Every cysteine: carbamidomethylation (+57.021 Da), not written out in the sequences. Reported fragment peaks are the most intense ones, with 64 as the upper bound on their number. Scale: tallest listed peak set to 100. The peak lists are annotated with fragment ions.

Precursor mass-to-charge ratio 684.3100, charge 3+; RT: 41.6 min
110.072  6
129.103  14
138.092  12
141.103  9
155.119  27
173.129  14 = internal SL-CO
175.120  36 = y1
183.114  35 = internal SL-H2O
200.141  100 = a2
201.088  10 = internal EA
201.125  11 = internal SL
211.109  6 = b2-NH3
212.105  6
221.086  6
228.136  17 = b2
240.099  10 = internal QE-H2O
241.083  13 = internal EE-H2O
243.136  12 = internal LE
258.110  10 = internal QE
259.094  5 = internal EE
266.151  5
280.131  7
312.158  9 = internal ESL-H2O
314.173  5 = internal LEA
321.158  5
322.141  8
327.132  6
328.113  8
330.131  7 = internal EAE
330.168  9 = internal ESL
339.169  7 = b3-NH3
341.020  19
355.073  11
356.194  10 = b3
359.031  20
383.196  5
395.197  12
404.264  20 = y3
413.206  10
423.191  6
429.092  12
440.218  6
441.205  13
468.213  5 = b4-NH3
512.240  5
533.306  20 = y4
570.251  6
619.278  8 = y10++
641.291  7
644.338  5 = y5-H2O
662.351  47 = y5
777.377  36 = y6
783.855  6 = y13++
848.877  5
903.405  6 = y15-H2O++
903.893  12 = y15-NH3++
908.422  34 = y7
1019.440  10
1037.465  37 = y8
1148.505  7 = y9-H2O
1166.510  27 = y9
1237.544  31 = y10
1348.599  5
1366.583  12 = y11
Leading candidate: NLQESLEAEEMDEETKR
Reliability: 0.90
PTMs: none
Formula: C82H135N23O36S
Explained intensity: 70%
Bonds covered: 13 of 16
Species: Homo sapiens
Precursor neutral mass: 2049.908 Da
Order not fixed by the main ion series: N1-L2, S5-L6, T15-K16

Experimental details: The material is from Homo sapiens. Fragmentation | HCD.